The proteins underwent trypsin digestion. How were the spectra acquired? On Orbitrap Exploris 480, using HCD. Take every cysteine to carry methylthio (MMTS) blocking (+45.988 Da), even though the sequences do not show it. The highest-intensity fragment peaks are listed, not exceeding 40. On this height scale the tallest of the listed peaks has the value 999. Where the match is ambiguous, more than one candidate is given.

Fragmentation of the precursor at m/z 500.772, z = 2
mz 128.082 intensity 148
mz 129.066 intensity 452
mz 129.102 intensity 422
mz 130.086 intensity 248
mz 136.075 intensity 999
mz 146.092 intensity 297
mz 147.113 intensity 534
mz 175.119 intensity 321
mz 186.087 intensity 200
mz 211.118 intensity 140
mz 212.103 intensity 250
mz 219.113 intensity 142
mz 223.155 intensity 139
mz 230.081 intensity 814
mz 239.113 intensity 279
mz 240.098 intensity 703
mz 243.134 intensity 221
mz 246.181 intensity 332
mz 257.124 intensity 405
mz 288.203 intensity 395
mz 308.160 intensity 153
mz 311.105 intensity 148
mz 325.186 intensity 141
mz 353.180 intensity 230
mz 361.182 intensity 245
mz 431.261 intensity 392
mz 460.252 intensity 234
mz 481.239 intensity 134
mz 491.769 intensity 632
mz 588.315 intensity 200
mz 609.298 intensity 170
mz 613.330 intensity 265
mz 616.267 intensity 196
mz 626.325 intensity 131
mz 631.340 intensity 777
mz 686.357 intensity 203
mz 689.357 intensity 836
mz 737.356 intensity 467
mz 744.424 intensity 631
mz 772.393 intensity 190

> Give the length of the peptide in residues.
A total of 9 residues.

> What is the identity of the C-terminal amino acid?
That is lysine (K).

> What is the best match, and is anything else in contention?
QQLEAGQVK
Reliability: very strong, 99%

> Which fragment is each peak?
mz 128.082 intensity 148 ?
mz 129.066 intensity 452 internal AG
mz 129.102 intensity 422 y1-H2O
mz 130.086 intensity 248 y1-NH3
mz 136.075 intensity 999 ?
mz 146.092 intensity 297 ?
mz 147.113 intensity 534 y1
mz 175.119 intensity 321 ?
mz 186.087 intensity 200 internal GQ
mz 211.118 intensity 140 ?
mz 212.103 intensity 250 ?
mz 219.113 intensity 142 ?
mz 223.155 intensity 139 ?
mz 230.081 intensity 814 ?
mz 239.113 intensity 279 b2-H2O
mz 240.098 intensity 703 b2-NH3
mz 243.134 intensity 221 internal LE
mz 246.181 intensity 332 y2
mz 257.124 intensity 405 b2
mz 288.203 intensity 395 ?
mz 308.160 intensity 153 ?
mz 311.105 intensity 148 ?
mz 325.186 intensity 141 ?
mz 353.180 intensity 230 b3-NH3
mz 361.182 intensity 245 ?
mz 431.261 intensity 392 y4
mz 460.252 intensity 234 ?
mz 481.239 intensity 134 b4-H2O
mz 491.769 intensity 632 precursor-H2O²⁺
mz 588.315 intensity 200 ?
mz 609.298 intensity 170 b6-H2O
mz 613.330 intensity 265 y6-H2O
mz 616.267 intensity 196 ?
mz 626.325 intensity 131 ?
mz 631.340 intensity 777 y6
mz 686.357 intensity 203 ?
mz 689.357 intensity 836 ?
mz 737.356 intensity 467 b7-H2O
mz 744.424 intensity 631 y7
mz 772.393 intensity 190 ?

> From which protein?
Kinesin motor domain-containing protein (AXG93_3789s1140, A0A176WFF7), residues 503 to 511; the same sequence is also encoded elsewhere (other genes: 1).

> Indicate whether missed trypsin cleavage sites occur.
Missed cleavages: none.

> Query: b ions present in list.
b2.